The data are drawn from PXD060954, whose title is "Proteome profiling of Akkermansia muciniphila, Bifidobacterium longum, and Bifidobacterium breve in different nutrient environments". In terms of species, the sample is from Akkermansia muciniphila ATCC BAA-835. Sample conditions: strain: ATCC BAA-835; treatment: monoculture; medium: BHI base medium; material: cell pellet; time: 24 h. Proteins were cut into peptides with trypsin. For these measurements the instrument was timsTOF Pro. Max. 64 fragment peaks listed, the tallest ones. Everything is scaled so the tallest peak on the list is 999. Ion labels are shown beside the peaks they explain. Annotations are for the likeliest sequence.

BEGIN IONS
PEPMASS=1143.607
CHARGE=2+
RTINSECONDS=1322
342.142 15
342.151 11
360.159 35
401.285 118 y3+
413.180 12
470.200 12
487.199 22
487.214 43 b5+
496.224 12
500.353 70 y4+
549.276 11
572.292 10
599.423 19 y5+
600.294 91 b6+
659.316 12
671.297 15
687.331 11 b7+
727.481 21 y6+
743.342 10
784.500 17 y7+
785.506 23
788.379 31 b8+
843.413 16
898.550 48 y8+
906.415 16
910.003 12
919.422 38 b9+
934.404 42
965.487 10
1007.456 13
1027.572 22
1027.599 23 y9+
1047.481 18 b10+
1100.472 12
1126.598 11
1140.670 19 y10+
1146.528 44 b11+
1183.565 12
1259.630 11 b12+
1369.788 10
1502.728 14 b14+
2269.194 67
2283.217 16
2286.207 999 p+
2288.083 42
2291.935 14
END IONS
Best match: TGAEQISTMQVLENGQVVLIR
Assignment confidence: 99%
Close rivals: none
Mods: none | Elemental formula: C97H168N28O33S | Calculated monoisotopic mass: 2285.2049 Da | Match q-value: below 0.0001 | Organism: Akkermansia muciniphila | Stretches of unproven order: T1-Q5, L19-R21